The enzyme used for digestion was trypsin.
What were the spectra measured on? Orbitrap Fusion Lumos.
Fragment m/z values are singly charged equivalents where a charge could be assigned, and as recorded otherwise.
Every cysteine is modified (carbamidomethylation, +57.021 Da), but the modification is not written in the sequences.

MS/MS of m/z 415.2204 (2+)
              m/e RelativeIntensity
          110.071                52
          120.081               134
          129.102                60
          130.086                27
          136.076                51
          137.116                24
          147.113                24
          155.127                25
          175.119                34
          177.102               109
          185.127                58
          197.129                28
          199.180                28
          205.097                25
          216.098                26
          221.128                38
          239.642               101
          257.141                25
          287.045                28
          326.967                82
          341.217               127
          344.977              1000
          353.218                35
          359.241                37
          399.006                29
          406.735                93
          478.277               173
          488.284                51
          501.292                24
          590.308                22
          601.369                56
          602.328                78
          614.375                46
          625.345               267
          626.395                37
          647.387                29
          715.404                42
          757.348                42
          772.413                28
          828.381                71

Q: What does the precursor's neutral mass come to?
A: That works out to 828.426 Da: (m/z − 1.00728) × 2.

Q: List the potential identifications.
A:
- GFFHGVR[Label:13C(6)15N(4)] [confident]

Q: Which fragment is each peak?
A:
185.127 → y1
341.217 → y3
478.277 → y4
239.642 → y4++
625.345 → y5
772.413 → y6
205.097 → b2
177.102 → a2
110.071 → immonium H
120.081 → immonium F

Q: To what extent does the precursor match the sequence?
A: Error in ppm: -0.9 (calculated m/z 415.2208).

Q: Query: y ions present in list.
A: y1, y3, y4, y5 and y6.